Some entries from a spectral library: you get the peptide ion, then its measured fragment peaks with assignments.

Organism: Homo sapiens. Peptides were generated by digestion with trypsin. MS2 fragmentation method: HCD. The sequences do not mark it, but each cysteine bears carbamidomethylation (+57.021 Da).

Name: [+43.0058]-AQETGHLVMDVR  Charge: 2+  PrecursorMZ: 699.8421
• (101.071,113) [imm. Q]
• (110.072,152) [imm. H]
• (115.051,48) [b(1)]
• (120.081,47)
• (129.102,91)
• (130.086,42)
• (132.076,23)
• (136.075,31)
• (142.097,17)
• (147.113,89)
• (158.092,32) [y(1)-NH3]
• (167.092,23) [internal-GH-CO]
• (175.119,200) [y(1)]
• (183.076,33)
• (183.149,60)
• (195.087,29) [internal-GH]
• (200.103,120)
• (211.143,26)
• (215.114,22) [a(2)]
• (223.155,21) [internal-HL-CO]
• (226.081,27) [b(2)-NH3]
• (230.113,10) [internal-QE-CO]
• (243.108,100) [b(2)]
• (251.150,35) [internal-HL]
• (257.161,29) [y(2)-NH3]
• (258.108,47) [internal-QE]
• (260.196,10)
• (274.187,1000) [y(2)]
• (296.134,26) [internal-TGH]
• (308.172,30) [internal-GHL]
• (329.146,31)
• (355.124,10) [b(3)-NH3]
• (357.249,63)
• (372.151,39) [b(3)]
• (379.169,11)
• (381.227,20)
• (389.214,26) [y(3)]
• (409.219,10) [internal-TGHL]
• (435.237,25) [y(7)^2+]
• (508.216,21)
• (508.289,17)
• (512.212,24) [b(5)-H2O]
• (514.273,10) [y(9)^2+]
• (520.254,80) [y(4)]
• (536.215,23)
• (596.283,55)
• (598.330,11)
• (599.340,19)
• (619.322,129) [y(5)]
• (622.262,28)
• (624.276,28)
• (634.312,39) [y(11)-NH3^2+]
• (637.326,11)
• (639.293,23)
• (649.300,20)
• (650.245,39)
• (653.308,14)
• (657.405,99)
• (667.275,43) [b(6)]
• (678.338,21)
• (683.391,44)
• (712.423,21)
• (732.406,143) [y(6)]
• (737.355,33)
• (754.362,26)
• (763.342,25) [b(7)-NH3]
• (780.371,27) [b(7)]
• (836.433,24)
• (869.471,76) [y(7)]
• (900.522,16)
• (926.488,141) [y(8)]
• (994.440,21)
• (1012.610,31)
• (1013.602,88)
• (1027.534,113) [y(9)]
• (1040.595,40)
• (1041.594,73)
• (1082.489,43)
• (1108.476,28) [b(10)-NH3]
• (1156.580,68) [y(10)]
• (1223.739,22)
Conf.: 0.99

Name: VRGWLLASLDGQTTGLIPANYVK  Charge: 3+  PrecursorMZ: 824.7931
• (173.128,32) [internal-SL-CO]
• (181.130,16)
• (182.572,16)
• (183.149,22)
• (185.092,37)
• (185.164,19)
• (195.114,19)
• (197.129,42)
• (198.126,19)
• (201.124,36) [internal-SL]
• (204.135,32)
• (215.139,23)
• (226.118,104)
• (229.118,33) [internal-LD]
• (242.113,30)
• (245.077,27)
• (261.124,20)
• (283.141,47) [internal-PAN]
• (299.138,21)
• (299.174,25)
• (313.186,35)
• (330.166,23)
• (344.147,34)
• (346.191,42) [y(6)^2+]
• (418.210,36)
• (446.204,52) [internal-PANY]
• (462.203,24)
• (488.200,93)
• (499.280,24) [b(4)]
• (523.289,32) [y(4)]
• (527.228,36)
• (546.936,26)
• (563.476,34)
• (584.365,38) [a(5)]
• (611.291,27)
• (612.363,89) [b(5)]
• (622.835,38)
• (649.357,35)
• (691.378,1000) [y(6)]
• (691.494,44)
• (725.444,204) [b(6)]
• (756.401,42)
• (763.394,33)
• (769.406,52) [b(15)-H2O^2+]
• (788.418,29)
• (789.363,34)
• (796.489,218) [b(7)]
• (804.460,233) [y(7)]
• (813.144,31)
• (813.451,80)
• (821.447,48)
• (834.321,44)
• (842.456,39)
• (843.409,36)
• (865.505,45) [b(8)-H2O]
• (867.960,47)
• (883.514,91) [b(8)]
• (887.287,33)
• (914.504,216)
• (915.483,35)
• (917.542,103) [y(8)]
• (930.486,46)
• (950.490,121)
• (974.568,344) [y(9)]
• (981.407,110)
• (986.009,112)
• (996.596,96) [b(9)]
• (1052.023,39)
• (1075.612,221) [y(10)]
• (1111.636,214) [b(10)]
• (1116.045,35)
• (1118.214,38)
• (1134.591,39)
• (1144.457,86)
• (1168.649,118) [b(11)]
• (1176.672,182) [y(11)]
• (1177.659,97)
• (1259.479,95)
• (1268.708,44) [a(12)]
• (1296.709,194) [b(12)]
• (1668.891,36) [b(16)]
• (1669.904,47) [b(16) M+1]
• (2283.937,40)
• (2439.543,34)
Conf.: 0.99

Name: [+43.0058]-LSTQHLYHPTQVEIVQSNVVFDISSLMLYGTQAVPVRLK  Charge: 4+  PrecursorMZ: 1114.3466
• (309.155,70)
• (327.166,114) [b(3)-H2O]
• (426.234,70) [internal-PTQV]
• (555.279,114) [internal-PTQVE]
• (610.294,130) [b(5)]
• (611.307,86) [b(10)^2+]
• (612.419,1000) [y(5)]
• (654.335,69)
• (666.328,101) [b(11)-H2O^2+]
• (668.364,70) [internal-PTQVEI]
• (675.336,180) [b(11)^2+]
• (703.365,99)
• (711.360,67)
• (711.490,125) [y(6)]
• (723.378,156) [b(6)]
• (724.867,250) [b(12)^2+]
• (767.419,68)
• (767.888,216)
• (780.879,88) [b(13)-NH3^2+]
• (782.527,132) [y(7)]
• (789.391,696) [b(13)^2+]
• (824.432,112)
• (824.930,135)
• (845.933,494) [b(14)^2+]
• (870.520,163)
• (874.464,89)
• (881.991,88) [y(16)^2+]
• (882.480,80)
• (886.442,219) [b(7)]
• (895.468,345) [b(15)^2+]
• (910.588,119) [y(8)]
• (938.513,76)
• (959.490,191) [b(16)^2+]
• (959.995,265) [b(16)^2+ M+1]
• (980.500,106)
• (994.504,71) [b(17)-NH3^2+]
• (995.498,108)
• (996.052,85) [y(18)^2+]
• (996.532,107)
• (1003.513,74)
• (1012.626,68)
• (1023.502,458) [b(8)]
• (1052.021,67)
• (1060.033,89) [b(18)^2+]
• (1060.535,148) [b(18)^2+ M+1]
• (1068.656,423) [y(10)]
• (1070.083,264)
• (1088.570,86)
• (1095.580,73)
• (1100.613,69)
• (1101.575,70)
• (1104.089,105)
• (1104.346,96)
• (1106.574,66)
• (1109.565,177) [b(19)^2+]
• (1110.093,344) [prec-NH3^4+]
• (1110.343,195) [prec-NH3^4+ M+1]
• (1119.128,314) [y(20)^2+]
• (1145.293,78)
• (1152.593,69)
• (1159.107,102) [b(20)^2+]
• (1168.670,113) [y(21)^2+]
• (1169.155,180)
• (1169.634,122)
• (1225.693,167) [y(22)^2+]
• (1226.176,383)
• (1231.719,429) [y(11)]
• (1261.182,66)
• (1269.212,307) [y(23)^2+]
• (1269.695,638)
• (1271.160,96)
• (1290.150,79) [b(22)^2+]
• (1290.651,171) [b(22)^2+ M+1]
• (1324.718,139) [y(24)-NH3^2+]
• (1325.214,290) [y(24)-NH3^2+ M+1]
• (1333.233,308) [y(24)^2+]
• (1344.794,273) [y(12)]
• (1346.787,72)
• (1382.762,238) [y(25)^2+]
• (1383.258,536) [y(25)^2+ M+1]
• (1416.706,73)
• (1425.723,67)
• (1439.300,92) [y(26)^2+]
• (1439.796,251) [y(26)^2+ M+1]
• (1475.848,228) [y(13)]
• (1503.827,98) [y(27)^2+]
• (1504.328,215) [y(27)^2+ M+1]
• (1504.809,210)
• (1553.845,89)
• (1609.879,87)
• (1675.943,71) [y(15)]
• (1676.936,103) [y(15) M+1]
• (1690.868,80) [b(14)]
• (1762.991,194) [y(16)]
• (1789.933,79) [b(15)]
• (1877.066,83)
• (1992.098,68)
• (2138.137,85) [y(19)]
• (2139.191,136)
• (2140.156,90)
Conf.: 0.99

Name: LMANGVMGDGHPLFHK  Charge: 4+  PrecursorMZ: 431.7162
• (120.081,54) [imm. F]
• (129.102,235) [y(1)-H2O]
• (130.086,134) [y(1)-NH3]
• (147.113,198) [y(1)]
• (150.066,62)
• (156.077,61)
• (159.091,40)
• (167.093,80)
• (169.134,187)
• (172.072,57)
• (175.090,43)
• (183.149,42)
• (186.087,56)
• (195.088,152)
• (203.085,47)
• (211.144,57)
• (217.137,182) [a(2)]
• (243.109,159) [internal-ANG]
• (245.132,134) [b(2)]
• (246.128,62)
• (257.137,47)
• (266.161,162) [y(2)-H2O]
• (270.652,49)
• (271.143,155)
• (271.184,38)
• (284.172,208) [y(2)]
• (285.128,69)
• (285.159,54)
• (296.172,50)
• (297.155,124)
• (310.115,45) [internal-DGH]
• (311.171,151)
• (314.182,44)
• (316.168,42) [b(3)]
• (321.130,82)
• (325.150,82)
• (337.175,45)
• (339.135,217)
• (356.193,74)
• (358.217,40)
• (367.136,212) [internal-GDGH]
• (371.228,48)
• (374.149,115) [internal-MANG]
• (380.189,51) [y(10)^3+]
• (394.196,103)
• (399.169,39)
• (402.142,58)
• (411.235,51)
• (413.232,45) [y(3)-H2O]
• (416.193,42)
• (418.233,91) [y(7)^2+]
• (425.553,64)
• (426.215,72)
• (426.577,72)
• (428.195,95)
• (429.759,38)
• (438.233,102)
• (442.212,111)
• (445.222,52)
• (459.238,130) [a(5)]
• (467.280,91)
• (470.182,283)
• (475.742,53) [y(8)^2+]
• (482.726,52)
• (487.233,340) [b(5)]
• (495.263,232)
• (495.750,79)
• (498.176,267)
• (504.256,461) [y(9)^2+]
• (505.730,44)
• (513.283,148)
• (517.773,113)
• (541.280,70)
• (544.325,51) [y(4)]
• (558.306,37) [a(6)]
• (560.771,113) [y(10)-H2O^2+]
• (569.274,70) [b(6)-NH3]
• (569.777,466) [y(10)^2+]
• (577.274,43)
• (586.299,37) [b(6)]
• (602.389,87)
• (623.367,255)
• (641.378,1000) [y(5)]
• (648.377,166)
• (696.343,36)
• (708.310,67)
• (724.340,108)
• (761.456,83)
• (827.391,57)
• (833.408,39)
• (835.458,71) [y(7)]
• (855.382,153)
• (858.510,60)
• (861.401,117)
• (879.414,76)
• (950.474,39)
• (964.453,42)
• (992.439,94)
• (1007.507,120) [y(9)]
• (1010.455,68)
Conf.: 0.99